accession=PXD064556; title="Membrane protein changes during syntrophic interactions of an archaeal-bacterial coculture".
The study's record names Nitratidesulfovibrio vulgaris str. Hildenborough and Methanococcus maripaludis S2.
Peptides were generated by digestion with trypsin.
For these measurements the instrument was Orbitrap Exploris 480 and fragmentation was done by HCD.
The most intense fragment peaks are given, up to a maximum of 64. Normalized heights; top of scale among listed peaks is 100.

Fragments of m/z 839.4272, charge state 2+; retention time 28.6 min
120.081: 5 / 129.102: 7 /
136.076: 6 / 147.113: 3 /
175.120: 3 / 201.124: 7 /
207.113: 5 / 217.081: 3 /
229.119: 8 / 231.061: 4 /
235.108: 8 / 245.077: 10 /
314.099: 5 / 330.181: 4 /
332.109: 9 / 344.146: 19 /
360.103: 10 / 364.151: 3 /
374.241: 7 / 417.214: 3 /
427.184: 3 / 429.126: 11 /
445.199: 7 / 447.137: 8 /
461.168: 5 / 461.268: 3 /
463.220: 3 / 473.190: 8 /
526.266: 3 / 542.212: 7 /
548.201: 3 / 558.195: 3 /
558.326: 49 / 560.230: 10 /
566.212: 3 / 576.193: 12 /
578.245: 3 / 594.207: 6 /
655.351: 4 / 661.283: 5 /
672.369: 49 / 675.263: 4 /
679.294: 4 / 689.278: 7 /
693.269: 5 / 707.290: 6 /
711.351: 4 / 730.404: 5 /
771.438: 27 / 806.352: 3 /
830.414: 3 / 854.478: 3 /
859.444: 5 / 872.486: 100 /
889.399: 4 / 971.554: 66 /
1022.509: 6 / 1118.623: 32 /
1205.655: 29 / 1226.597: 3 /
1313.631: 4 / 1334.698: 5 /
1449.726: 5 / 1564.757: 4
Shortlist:
1. IDDESFVTVNPSGGLK | 0.99
PTMs: none | Error: +8.4 ppm | Intensity explained: 78% | Cleavages seen: 13 of 15 | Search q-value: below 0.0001 | From protein: Acetyl-CoA C-acetyltransferase (MMP1212, Q6LXY2) | Taxon: Methanococcus maripaludis | Order not fixed by the main ion series: G13-L15
Assignments: 147.113 is y1 +K, 374.241 is y4 +GGL, 461.268 is y5 +S, 558.326 is y6 +P, 672.369 is y7 +N, 771.438 is y8 +V, 872.486 is y9 +T, 971.554 is y10 +V, 1118.623 is y11 +F, 1205.655 is y12 +S, 1334.698 is y13 +E, 1449.726 is y14 +D, 1564.757 is y15 +D, 229.119 is b2 +ID, 344.146 is b3 +D, 473.190 is b4 +E, 707.290 is b6 +SF, 806.352 is b7 +V, 129.102 is y1-H2O, 854.478 is y9-H2O, 542.212 is b5-H2O, 689.278 is b6-H2O, 889.399 is b8-H2O, 201.124 is a2, 679.294 is a6, 830.414 is parent-H2O(2+), 217.081 is internal ES, 231.061 is internal DD, 245.077 is internal DE, 314.099 is internal DES-H2O, 332.109 is internal DES, 360.103 is internal DDE, 447.137 is internal DDES, 463.220 is internal ESFV, 120.081 is imm F
Likely co-fragmented peptide: YAESGFYEGTIFHR, charge 2, m/z 838.89; its peaks: 175.120 is y1, 235.108 is b2, 364.151 is b3, 730.404 is y6, 859.444 is y7, 1022.509 is y8, 1226.597 is y10, 1313.631 is y11